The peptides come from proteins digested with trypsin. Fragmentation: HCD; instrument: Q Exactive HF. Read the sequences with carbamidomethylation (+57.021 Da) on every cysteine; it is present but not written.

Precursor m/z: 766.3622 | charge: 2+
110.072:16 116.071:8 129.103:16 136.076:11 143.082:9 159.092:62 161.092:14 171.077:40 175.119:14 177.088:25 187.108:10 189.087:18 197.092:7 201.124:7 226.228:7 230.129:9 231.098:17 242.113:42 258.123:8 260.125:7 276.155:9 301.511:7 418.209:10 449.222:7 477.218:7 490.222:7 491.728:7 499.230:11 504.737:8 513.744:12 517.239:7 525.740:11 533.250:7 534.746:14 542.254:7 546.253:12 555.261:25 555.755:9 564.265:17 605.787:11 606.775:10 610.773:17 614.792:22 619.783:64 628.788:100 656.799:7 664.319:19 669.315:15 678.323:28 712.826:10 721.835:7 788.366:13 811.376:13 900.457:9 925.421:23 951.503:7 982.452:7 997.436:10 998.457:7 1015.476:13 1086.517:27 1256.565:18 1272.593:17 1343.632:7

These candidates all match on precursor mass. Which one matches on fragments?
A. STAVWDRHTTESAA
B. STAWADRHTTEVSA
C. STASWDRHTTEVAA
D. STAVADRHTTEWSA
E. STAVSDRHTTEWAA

B

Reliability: 99%
Matched peaks: [(110.07, "imm(H)"), (159.09, "imm(W)"), (161.09, "a2"), (171.08, "b2-H2O"), (177.09, "y2"), (187.11, "int. VS"), (189.09, "b2"), (230.13, "int. AW-CO"), (231.10, "int. TE"), (242.11, "b3-H2O"), (258.12, "int. AW"), (260.13, "b3"), (276.16, "y3"), (499.23, "b5-H2O"), (504.74, "b9-H2O++"), (513.74, "b9++"), (517.24, "b5"), (555.26, "b10-H2O++"), (555.76, "b10-NH3++"), (564.27, "b10++"), (619.78, "b11-H2O++"), (628.79, "b11++"), (669.32, "b12-H2O++"), (678.32, "b12++"), (712.83, "b13-H2O++"), (721.84, "b13++"), (788.37, "b7"), (900.46, "y8"), (925.42, "b8"), (998.46, "y9-NH3"), (1015.48, "y9"), (1086.52, "y10"), (1256.57, "b11"), (1272.59, "y11"), (1343.63, "y12")]